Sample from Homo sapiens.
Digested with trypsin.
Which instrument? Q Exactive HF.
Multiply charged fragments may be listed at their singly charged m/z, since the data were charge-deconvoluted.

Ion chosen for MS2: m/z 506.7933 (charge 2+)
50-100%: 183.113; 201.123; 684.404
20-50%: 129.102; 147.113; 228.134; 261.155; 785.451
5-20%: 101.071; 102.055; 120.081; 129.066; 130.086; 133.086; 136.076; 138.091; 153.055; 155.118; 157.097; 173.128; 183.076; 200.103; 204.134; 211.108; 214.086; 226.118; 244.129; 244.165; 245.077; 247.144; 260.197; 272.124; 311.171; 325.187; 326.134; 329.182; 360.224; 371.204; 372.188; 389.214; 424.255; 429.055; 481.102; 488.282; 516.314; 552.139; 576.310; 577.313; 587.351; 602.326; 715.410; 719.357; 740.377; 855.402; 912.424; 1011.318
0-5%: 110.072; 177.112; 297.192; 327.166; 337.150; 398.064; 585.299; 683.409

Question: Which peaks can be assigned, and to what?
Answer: 101.071 = a2, 129.066 = b2, 129.102 = y1-H2O, 130.086 = y1-NH3, 147.113 = y1, 226.118 = int PAG, 228.134 = b3, 244.129 = y2-NH3, 261.155 = y2, 311.171 = b4-H2O, 325.187 = int PAGV, 327.166 = int TPAG, 329.182 = b4, 360.224 = y3, 424.255 = int PAGVV, 516.314 = y5, 587.351 = y6, 684.404 = y7, 785.451 = y8

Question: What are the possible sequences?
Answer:
1. GAVTPAGVVNK (99%)